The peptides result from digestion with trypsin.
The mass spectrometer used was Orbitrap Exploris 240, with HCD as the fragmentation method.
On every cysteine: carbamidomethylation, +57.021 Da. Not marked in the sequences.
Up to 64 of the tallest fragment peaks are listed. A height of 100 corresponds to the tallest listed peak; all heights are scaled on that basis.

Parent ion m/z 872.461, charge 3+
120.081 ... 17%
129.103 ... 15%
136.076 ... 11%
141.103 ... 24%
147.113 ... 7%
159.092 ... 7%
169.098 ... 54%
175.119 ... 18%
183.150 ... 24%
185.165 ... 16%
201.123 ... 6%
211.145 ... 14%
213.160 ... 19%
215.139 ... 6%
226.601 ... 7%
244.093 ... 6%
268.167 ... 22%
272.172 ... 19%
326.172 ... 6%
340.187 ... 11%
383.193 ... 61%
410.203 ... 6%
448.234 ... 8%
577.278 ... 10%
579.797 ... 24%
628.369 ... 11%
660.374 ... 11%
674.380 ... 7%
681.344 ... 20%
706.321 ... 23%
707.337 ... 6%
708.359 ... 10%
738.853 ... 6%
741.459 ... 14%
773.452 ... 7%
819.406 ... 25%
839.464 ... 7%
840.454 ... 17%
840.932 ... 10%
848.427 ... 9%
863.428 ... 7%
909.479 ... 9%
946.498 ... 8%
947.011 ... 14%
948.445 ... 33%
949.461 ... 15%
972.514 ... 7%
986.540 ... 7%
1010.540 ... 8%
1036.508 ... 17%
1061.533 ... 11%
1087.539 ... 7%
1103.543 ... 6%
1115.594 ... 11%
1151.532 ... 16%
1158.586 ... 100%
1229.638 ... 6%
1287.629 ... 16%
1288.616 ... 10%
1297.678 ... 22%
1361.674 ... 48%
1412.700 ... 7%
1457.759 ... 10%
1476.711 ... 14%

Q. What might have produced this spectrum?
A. AKDTIVLSTGENVEPLEIEEAAMR 90%

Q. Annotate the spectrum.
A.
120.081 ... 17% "n/a"
129.103 ... 15% "n/a"
136.076 ... 11% "n/a"
141.103 ... 24% "n/a"
147.113 ... 7% "n/a"
159.092 ... 7% "n/a"
169.098 ... 54% "n/a"
175.119 ... 18% "y1"
183.150 ... 24% "n/a"
185.165 ... 16% "n/a"
201.123 ... 6% "n/a"
211.145 ... 14% "n/a"
213.160 ... 19% "n/a"
215.139 ... 6% "n/a"
226.601 ... 7% "n/a"
244.093 ... 6% "n/a"
268.167 ... 22% "n/a"
272.172 ... 19% "n/a"
326.172 ... 6% "internal VEP"
340.187 ... 11% "internal EPL"
383.193 ... 61% "n/a"
410.203 ... 6% "y7(2+)"
448.234 ... 8% "y4"
577.278 ... 10% "y5"
579.797 ... 24% "y10(2+)"
628.369 ... 11% "b6"
660.374 ... 11% "n/a"
674.380 ... 7% "n/a"
681.344 ... 20% "n/a"
706.321 ... 23% "y6"
707.337 ... 6% "n/a"
708.359 ... 10% "n/a"
738.853 ... 6% "n/a"
741.459 ... 14% "b7"
773.452 ... 7% "n/a"
819.406 ... 25% "y7"
839.464 ... 7% "n/a"
840.454 ... 17% "n/a"
840.932 ... 10% "n/a"
848.427 ... 9% "n/a"
863.428 ... 7% "n/a"
909.479 ... 9% "n/a"
946.498 ... 8% "b18-H2O(2+)"
947.011 ... 14% "n/a"
948.445 ... 33% "y8"
949.461 ... 15% "n/a"
972.514 ... 7% "n/a"
986.540 ... 7% "n/a"
1010.540 ... 8% "n/a"
1036.508 ... 17% "n/a"
1061.533 ... 11% "y9"
1087.539 ... 7% "n/a"
1103.543 ... 6% "n/a"
1115.594 ... 11% "b11"
1151.532 ... 16% "n/a"
1158.586 ... 100% "y10"
1229.638 ... 6% "b12"
1287.629 ... 16% "y11"
1288.616 ... 10% "n/a"
1297.678 ... 22% "n/a"
1361.674 ... 48% "n/a"
1412.700 ... 7% "n/a"
1457.759 ... 10% "b14"
1476.711 ... 14% "n/a"

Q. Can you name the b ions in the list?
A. b6, b7, b11, b12 and b14.

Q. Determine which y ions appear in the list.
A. y1, y4, y5, y6, y7, y8, y9, y10 and y11.

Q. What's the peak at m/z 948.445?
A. The ion observed at m/z 948.445 is y8. It represents the last 8 residues (EIEEAAMR), charge 1+.